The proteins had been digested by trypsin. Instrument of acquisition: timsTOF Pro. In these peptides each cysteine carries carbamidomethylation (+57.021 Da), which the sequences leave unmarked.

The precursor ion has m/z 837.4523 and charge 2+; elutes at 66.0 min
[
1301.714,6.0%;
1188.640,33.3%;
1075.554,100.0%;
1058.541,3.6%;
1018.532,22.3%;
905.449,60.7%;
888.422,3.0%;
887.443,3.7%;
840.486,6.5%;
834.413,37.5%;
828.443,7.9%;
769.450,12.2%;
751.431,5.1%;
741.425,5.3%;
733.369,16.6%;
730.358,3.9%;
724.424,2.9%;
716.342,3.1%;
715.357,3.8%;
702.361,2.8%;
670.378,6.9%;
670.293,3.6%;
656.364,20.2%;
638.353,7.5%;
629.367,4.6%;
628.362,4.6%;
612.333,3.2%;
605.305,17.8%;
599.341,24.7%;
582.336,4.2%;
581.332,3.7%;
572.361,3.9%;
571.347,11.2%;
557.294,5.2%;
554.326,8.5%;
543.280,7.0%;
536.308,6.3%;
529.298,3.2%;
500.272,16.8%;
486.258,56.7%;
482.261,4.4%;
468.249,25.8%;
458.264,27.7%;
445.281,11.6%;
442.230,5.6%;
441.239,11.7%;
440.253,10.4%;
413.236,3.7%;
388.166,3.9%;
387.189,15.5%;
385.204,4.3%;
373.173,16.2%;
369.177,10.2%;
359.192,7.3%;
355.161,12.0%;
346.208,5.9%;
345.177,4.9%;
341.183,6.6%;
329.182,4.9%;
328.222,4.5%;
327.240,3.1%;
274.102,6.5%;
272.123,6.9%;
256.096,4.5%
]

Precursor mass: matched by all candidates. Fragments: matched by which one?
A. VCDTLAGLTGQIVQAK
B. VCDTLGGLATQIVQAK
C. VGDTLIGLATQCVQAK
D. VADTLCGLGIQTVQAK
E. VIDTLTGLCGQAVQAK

Selected: C, VGDTLIGLATQCVQAK. Counting the matched b and y ions gives 2 for A, 3 for B, 17 for C, 5 for D and 2 for E.

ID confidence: high, 99%
Explained peaks:
1075.554,y10
905.449,y8
486.258,b5
834.413,y7
1188.640,y11
458.264,a5
468.249,b5-18
599.341,b6
1018.532,y9
656.364,b7
605.305,y5
733.369,y6
373.173,b4
387.189,int GDTL
769.450,b8
355.161,b4-18
445.281,y4
571.347,a6
828.443,prec-18^2+
638.353,b7-18
272.123,b3
840.486,b9
274.102,int GDT
1301.714,y12
346.208,y3
751.431,b8-18
345.177,a4
329.182,y3-17
628.362,a7
328.222,int TLI
388.166,int QCV
581.332,b6-18
887.443,y8-18
1058.541,y10-17
716.342,y6-17
888.422,y8-17